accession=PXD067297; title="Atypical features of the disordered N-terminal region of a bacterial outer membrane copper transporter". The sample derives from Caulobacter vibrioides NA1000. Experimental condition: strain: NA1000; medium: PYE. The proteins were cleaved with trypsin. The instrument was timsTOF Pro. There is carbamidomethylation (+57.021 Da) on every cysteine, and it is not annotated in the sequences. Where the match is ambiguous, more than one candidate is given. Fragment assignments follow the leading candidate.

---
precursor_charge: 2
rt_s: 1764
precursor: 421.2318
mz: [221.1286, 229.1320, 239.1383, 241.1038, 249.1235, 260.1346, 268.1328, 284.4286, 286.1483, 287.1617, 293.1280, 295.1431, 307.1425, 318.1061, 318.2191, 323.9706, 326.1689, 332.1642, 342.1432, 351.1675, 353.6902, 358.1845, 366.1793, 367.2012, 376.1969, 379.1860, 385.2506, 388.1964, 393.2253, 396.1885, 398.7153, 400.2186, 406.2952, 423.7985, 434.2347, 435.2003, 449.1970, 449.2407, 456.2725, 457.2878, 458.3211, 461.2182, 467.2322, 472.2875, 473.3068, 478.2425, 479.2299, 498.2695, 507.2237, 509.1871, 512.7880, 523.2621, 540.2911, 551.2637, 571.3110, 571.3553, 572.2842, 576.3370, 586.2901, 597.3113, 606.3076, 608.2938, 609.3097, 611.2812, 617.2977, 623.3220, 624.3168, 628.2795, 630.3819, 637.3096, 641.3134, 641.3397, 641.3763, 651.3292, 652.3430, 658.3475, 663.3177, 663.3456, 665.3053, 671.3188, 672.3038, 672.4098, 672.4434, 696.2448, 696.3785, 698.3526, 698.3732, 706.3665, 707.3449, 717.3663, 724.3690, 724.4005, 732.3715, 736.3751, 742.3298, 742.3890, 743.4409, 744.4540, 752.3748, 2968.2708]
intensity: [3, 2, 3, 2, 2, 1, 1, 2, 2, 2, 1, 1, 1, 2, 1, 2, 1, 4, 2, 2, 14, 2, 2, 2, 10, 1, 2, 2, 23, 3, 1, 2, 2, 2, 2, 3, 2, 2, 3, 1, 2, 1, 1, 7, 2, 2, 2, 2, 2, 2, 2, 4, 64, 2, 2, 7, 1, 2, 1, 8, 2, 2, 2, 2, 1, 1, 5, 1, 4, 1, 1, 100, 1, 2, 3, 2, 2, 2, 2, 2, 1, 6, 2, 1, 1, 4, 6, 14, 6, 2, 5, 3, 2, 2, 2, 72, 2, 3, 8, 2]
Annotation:
393.2253  y3+
540.2911  y4+
641.3397  y5+
742.3890  y6+
449.2407  b4+
229.1320  y2-NH3+
376.1969  y3-NH3+
523.2621  y4-NH3+
624.3168  y5-NH3+
221.1286  TF-CO internal
249.1235  TF internal
295.1431  FF internal
366.1793  FFA internal
467.2322  TFFA internal
Call: VTTFFAR
How sure: 0.99
Mods: none
Theoretical neutral mass: 840.4494 Da
Cleavages seen: 4 of 6
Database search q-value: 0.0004
From protein: TonB-dependent receptor (CCNA_01830, A0A0H3CAE7)
Location: 580-586
Species: Caulobacter vibrioides
Residues whose order the peaks leave open: F5-R7